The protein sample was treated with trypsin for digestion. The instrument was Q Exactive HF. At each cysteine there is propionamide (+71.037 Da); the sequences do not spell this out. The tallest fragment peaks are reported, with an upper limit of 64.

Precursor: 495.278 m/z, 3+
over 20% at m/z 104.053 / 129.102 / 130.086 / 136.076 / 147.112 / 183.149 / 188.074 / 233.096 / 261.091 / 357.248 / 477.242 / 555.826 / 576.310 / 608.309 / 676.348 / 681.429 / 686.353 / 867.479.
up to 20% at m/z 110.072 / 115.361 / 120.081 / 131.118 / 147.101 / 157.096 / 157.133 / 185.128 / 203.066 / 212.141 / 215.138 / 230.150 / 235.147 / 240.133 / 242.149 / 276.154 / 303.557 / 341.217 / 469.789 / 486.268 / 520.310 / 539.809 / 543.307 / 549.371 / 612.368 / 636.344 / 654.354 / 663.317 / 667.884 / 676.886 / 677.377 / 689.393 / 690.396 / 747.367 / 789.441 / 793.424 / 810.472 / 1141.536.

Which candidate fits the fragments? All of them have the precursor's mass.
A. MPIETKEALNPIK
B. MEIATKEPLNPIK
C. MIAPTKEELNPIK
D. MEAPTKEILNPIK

Option B. Matched b and y ion counts: 3 for A, 11 for B, 3 for C and 5 for D.

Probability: 0.99
Peak identities: 147.112 [y1]; 357.248 [y3]; 681.429 [y6]; 341.217 [y6++]; 810.472 [y7]; 469.789 [y8++]; 520.310 [y9++]; 555.826 [y10++]; 612.368 [y11++]; 676.886 [y12++]; 261.091 [b2]; 129.102 [y1-H2O]; 130.086 [y1-NH3]; 667.884 [y12-H2O++]; 233.096 [a2]; 157.133 [internal IA-CO]; 185.128 [internal IA]; 212.141 [internal TK-H2O]; 230.150 [internal TK]; 104.053 [imm. M]